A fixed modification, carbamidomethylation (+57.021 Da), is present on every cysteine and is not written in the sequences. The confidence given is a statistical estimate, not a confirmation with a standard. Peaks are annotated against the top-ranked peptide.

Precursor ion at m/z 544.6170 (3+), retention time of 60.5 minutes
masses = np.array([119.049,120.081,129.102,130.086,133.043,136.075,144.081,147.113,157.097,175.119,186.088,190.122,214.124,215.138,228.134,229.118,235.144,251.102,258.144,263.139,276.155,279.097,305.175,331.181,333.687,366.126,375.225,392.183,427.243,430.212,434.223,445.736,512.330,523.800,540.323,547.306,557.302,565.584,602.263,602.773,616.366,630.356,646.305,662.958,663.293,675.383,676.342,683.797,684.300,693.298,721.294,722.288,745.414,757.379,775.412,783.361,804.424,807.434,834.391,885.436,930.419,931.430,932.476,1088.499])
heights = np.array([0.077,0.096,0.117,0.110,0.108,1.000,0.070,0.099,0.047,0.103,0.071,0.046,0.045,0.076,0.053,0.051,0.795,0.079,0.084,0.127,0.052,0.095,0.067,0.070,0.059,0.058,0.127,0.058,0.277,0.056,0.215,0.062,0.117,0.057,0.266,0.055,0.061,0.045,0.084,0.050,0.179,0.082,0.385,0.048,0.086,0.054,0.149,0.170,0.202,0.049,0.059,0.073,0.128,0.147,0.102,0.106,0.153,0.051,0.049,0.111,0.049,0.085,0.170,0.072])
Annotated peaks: 147.113 is y1, 276.155 is y2, 375.225 is y3, 616.366 is y6, 804.424 is y8, 932.476 is y10, 427.243 is b4, 214.124 is b4(2+), 540.323 is b5, 757.379 is b7, 885.436 is b9, 129.102 is y1-18, 130.086 is y1-17, 258.144 is y2-18, 434.223 is b9-18(2+), 512.330 is a5, 186.088 is internal GAG, 133.043 is imm(C(cam))
What it could be: {"RAAQLCGAGMAAVVEK": "secure"}
Modifications: only the fixed ones
Calculated mass: 1630.8283 Da
Mass error: +0.5 ppm
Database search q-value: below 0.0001
Source protein: Hexokinase-1 (Hk1, P17710)
Location: 885-900

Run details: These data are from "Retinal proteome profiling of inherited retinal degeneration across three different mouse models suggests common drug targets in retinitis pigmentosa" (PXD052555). Taxonomy: Mus musculus. Sample details: material: retina; genotype: Pde6b rd10 homozygous; health: retinitis pigmentosa model; time: postnatal day 38; setting: dark rearing to postnatal day 28, then cyclic light rearing for 9 days; sex: male. Proteins were digested with trypsin. Instrument: Q Exactive, HCD.